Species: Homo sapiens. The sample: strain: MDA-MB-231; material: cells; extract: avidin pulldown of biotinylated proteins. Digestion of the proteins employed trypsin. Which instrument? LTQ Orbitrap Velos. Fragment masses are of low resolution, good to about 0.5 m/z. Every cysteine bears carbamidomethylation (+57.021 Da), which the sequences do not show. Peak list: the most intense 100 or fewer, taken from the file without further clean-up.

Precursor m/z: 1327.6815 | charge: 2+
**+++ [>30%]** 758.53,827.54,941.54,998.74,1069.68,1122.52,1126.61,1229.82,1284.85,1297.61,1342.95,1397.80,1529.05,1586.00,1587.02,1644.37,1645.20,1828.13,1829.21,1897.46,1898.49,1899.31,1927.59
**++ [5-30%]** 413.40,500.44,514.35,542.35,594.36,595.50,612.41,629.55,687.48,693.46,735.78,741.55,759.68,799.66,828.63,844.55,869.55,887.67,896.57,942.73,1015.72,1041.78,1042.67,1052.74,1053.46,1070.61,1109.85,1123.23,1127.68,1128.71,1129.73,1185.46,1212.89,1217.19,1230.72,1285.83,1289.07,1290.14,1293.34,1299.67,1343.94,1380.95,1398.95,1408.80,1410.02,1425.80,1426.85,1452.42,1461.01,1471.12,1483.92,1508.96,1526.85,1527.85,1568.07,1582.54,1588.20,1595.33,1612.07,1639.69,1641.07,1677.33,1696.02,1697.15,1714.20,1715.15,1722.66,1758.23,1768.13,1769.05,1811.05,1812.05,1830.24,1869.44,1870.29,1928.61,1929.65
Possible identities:
  [Formyl]-RVEESVVNQGWITLQEAGINLDR	0.55
  RVEES[Formyl]VVNQGWITLQEAGINLDR	0.25
Precursor neutral mass: 2653.348 Da
Matched peaks, taking the likeliest candidate: 413.40 = b3; 514.35 = a4; 542.35 = b4; 612.41 = b5-NH3; 629.55 = b5; 687.48 = y6; 741.55 = y7-NH3; 758.53 = y7; 759.68 = y7 13C; 799.66 = a7; 827.54 = b7; 828.63 = b7 13C; 869.55 = y8-H2O; 887.67 = y8; 941.54 = b8; 942.73 = b8 13C; 1015.72 = y9; 1052.74 = b9-NH3; 1069.68 = b9; 1070.61 = b9 13C; 1126.61 = b10; 1127.68 = b10 13C; 1128.71 = y10; 1129.73 = y10 13C; 1229.82 = y11; 1230.72 = y11 13C; 1342.95 = y12; 1343.94 = y12 13C; 1408.80 = b12-NH3; 1425.80 = b12; 1426.85 = b12 13C; 1508.96 = b13-H2O; 1526.85 = b13; 1527.85 = b13 13C; 1529.05 = y13; 1586.00 = y14; 1587.02 = y14 13C; 1696.02 = y15-H2O; 1768.13 = b15; 1769.05 = b15 13C; 1811.05 = y16-NH3; 1812.05 = y16-NH3 13C; 1828.13 = y16; 1829.21 = y16 13C